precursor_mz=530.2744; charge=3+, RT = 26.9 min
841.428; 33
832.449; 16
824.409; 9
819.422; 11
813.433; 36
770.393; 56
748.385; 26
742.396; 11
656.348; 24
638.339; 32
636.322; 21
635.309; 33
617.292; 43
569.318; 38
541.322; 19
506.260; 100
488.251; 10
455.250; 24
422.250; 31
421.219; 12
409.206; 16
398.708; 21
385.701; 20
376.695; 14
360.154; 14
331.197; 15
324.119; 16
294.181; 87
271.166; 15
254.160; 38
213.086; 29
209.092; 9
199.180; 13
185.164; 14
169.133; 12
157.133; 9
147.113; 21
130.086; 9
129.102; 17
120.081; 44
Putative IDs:
1) PRPAFSNALEPDFK (99%)
PTMs: none | Elemental formula: C73H109N19O21 | Calculated mass: 1587.8045 Da | Precursor error: -2.0 ppm | Bonds covered: 10 of 13 | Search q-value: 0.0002 | Protein: Dystroglycan 1 (DAG1, Q14118) | Residues: 688-701 | Order not shown by the fragments: P1-R2, P3-A4, L9-E10
Peak annotations: 506.260 -> y4, 294.181 -> y2, 770.393 -> b7, 120.081 -> immonium F, 617.292 -> y5-H2O, 254.160 -> b2, 569.318 -> b5, 813.433 -> a8, 841.428 -> b8, 638.339 -> b6-H2O, 422.250 -> b4, 213.086 -> int PD, 748.385 -> y6, 656.348 -> b6, 147.113 -> y1, 385.701 -> b7(2+), 541.322 -> a5, 129.102 -> y1-H2O, 409.206 -> y3, 360.154 -> int PDF, 376.695 -> b7-H2O(2+), 421.219 -> b8(2+), 742.396 -> a7, 819.422 -> y7, 488.251 -> y4-H2O, 130.086 -> y1-NH3, 824.409 -> b8-NH3

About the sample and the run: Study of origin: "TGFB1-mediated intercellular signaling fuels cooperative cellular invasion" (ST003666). The sample was taken from Homo sapiens. Experimental condition: material: conditioned medium; strain: leader subpopulation. Digestion enzyme: trypsin. Mass spectrometer Thermo Orbitrap Fusion Lumos Tribrid, fragmentation HCD.